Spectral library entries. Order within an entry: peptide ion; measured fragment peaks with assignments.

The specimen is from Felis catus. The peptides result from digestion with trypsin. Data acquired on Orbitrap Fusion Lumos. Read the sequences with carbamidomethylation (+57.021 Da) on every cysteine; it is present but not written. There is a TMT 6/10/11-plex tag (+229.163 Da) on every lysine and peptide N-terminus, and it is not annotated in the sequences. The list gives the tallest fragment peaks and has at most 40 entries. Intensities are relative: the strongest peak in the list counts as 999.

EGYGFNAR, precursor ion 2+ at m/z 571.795
112.087 | 92 "imm. R-NH3" / 116.071 | 69 / 120.081 | 402 "imm. F" / 136.076 | 81 "imm. Y" / 158.093 | 226 "y(1)-NH3" /
175.119 | 503 "y(1)" / 186.088 | 67 "internal-NA" / 188.160 | 54 / 229.130 | 119 "y(2)-NH3" / 230.171 | 429 "whole tag" /
246.157 | 119 "y(2)" / 262.119 | 58 "internal-FN" / 319.141 | 61 "internal-GFN" / 326.147 | 95 / 331.219 | 224 "a(1)" /
343.173 | 146 "y(3)-NH3" / 359.214 | 290 "b(1)" / 416.235 | 212 "b(2)" / 551.304 | 237 "a(3)" / 562.789 | 146 "precursor-H2O^2" /
563.282 | 67 "precursor-NH3^2" / 564.289 | 129 "y(5)" / 579.299 | 327 "b(3)" / 636.320 | 999 "b(4)" / 727.352 | 100 "y(6)" /
755.394 | 369 "a(5)" / 767.346 | 65 "y(7)-NH3" / 783.389 | 493 "b(5)" / 784.375 | 699 "y(7)" / 800.415 | 58 /
869.436 | 135 "a(6)" / 897.432 | 568 "b(6)" / 913.417 | 222 / 940.475 | 76 / 967.431 | 97 /
968.452 | 164 / 969.438 | 72 / 970.439 | 123 / 984.455 | 456 / 985.455 | 767
Estimated confidence: 99%